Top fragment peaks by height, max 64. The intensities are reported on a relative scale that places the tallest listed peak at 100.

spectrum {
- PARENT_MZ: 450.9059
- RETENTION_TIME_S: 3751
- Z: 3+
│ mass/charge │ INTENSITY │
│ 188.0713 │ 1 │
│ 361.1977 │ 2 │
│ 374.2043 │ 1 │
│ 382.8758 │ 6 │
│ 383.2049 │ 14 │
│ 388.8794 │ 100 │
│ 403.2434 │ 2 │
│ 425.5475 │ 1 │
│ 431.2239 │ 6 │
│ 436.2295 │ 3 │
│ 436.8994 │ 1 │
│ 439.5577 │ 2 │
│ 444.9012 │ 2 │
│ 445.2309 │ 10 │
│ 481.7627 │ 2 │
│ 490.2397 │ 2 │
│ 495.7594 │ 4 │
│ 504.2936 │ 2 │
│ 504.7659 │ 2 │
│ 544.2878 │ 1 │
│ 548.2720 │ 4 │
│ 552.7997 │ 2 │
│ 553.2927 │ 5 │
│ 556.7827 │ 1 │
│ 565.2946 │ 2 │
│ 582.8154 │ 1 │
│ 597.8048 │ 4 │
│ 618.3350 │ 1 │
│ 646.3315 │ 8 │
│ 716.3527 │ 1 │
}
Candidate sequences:
1) RVFTNSRERW	high, 99%
Modified residues: none | Monoisotopic mass: 1349.6953 Da | Mass error: +0.4 ppm | Matched intensity: 24% | Bond coverage: 8 of 9 | Taxon: Homo sapiens | Measured neutral mass: 1349.696 Da
Assignments:
361.1977 y_2
403.2434 b_3
444.9012 prec-H2O^3
445.2309 prec-NH3^3
490.2397 y_3
495.7594 b_8^2
504.2936 b_4
548.2720 y_8^2
565.2946 b_9-NH3^2
597.8048 y_9^2
618.3350 b_5
646.3315 y_4
716.3527 y_5-NH3

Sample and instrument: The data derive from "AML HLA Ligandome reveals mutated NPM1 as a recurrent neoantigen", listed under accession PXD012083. Species sampled: Homo sapiens. Experimental condition: material: peripheral blood mononuclear cells; clinical group: acute myeloid leukemia; extract: HLA-bound peptides (immunoprecipitation). The experiment did not involve protease digestion of the sample. Ions fragmented via CID.